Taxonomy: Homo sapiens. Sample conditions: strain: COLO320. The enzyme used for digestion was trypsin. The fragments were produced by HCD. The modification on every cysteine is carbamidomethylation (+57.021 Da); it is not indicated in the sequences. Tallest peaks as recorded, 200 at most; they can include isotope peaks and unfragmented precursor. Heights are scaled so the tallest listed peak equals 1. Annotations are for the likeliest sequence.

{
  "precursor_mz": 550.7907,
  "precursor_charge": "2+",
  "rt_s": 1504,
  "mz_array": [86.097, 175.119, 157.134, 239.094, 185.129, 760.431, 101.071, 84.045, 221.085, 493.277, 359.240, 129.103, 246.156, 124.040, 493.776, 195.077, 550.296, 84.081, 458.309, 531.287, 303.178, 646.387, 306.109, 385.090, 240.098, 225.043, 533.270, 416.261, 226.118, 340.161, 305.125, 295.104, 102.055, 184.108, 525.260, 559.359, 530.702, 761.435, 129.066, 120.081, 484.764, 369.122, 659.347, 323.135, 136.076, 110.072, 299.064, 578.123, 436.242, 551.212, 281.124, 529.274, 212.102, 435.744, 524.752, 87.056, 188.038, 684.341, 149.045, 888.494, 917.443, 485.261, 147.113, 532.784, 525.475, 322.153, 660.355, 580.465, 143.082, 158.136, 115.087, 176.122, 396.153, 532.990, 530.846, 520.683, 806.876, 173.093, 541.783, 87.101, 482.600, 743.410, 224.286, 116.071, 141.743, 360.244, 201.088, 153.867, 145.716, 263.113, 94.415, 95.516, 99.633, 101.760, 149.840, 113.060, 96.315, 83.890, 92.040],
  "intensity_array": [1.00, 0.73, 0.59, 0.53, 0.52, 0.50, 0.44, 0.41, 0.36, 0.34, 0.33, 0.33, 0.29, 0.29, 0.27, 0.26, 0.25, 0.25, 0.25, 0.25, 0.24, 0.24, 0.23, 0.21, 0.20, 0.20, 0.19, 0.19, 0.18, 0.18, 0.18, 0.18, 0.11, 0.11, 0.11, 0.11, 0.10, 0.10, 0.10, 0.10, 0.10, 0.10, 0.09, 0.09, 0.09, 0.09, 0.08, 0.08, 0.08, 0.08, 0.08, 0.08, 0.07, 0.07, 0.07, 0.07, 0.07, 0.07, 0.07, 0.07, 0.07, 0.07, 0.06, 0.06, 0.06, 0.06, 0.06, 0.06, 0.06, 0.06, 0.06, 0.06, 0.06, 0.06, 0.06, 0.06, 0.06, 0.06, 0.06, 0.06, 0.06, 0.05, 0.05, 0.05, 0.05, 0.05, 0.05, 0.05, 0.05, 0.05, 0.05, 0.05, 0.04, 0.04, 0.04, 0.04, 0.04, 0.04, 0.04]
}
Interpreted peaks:
| m/z | ion |
|---|---|
| 84.045 | imm Q-NH3 |
| 86.097 | imm L/I |
| 87.056 | a1 |
| 87.101 | imm L/I 13C |
| 101.071 | imm Q |
| 175.119 | y1 |
| 176.122 | y1 13C |
| 184.108 | a2 |
| 195.077 | b2-NH3 |
| 212.102 | b2 |
| 246.156 | y2 |
| 322.153 | b3-H2O |
| 323.135 | b3-NH3 |
| 340.161 | b3 |
| 359.240 | y3 |
| 360.244 | y3 13C |
| 435.744 | y8-H2O^2+ |
| 436.242 | y8-H2O^2+ 13C |
| 458.309 | y4 |
| 484.764 | y9-NH3^2+ |
| 485.261 | y9-NH3^2+ 13C |
| 493.277 | y9^2+ |
| 493.776 | y9^2+ 13C |
| 541.783 | precursor-NH3^2+ |
| 550.296 | precursor^2+ |
| 559.359 | y5 |
| 646.387 | y6 |
| 743.410 | y7-NH3 |
| 760.431 | y7 |
| 761.435 | y7 13C |
| 888.494 | y8 |
Candidates:
  NPQNSTVLAR as its M+1 isotope	55%
  N(deam)PQNSTVLAR	30%
Deamidation and a 13C precursor both add about 1 Da.
Protein match: Treacle protein (TCOF1, Q13428)
Organism: Homo sapiens
Measured neutral mass: 1099.567 Da (M+1 peak)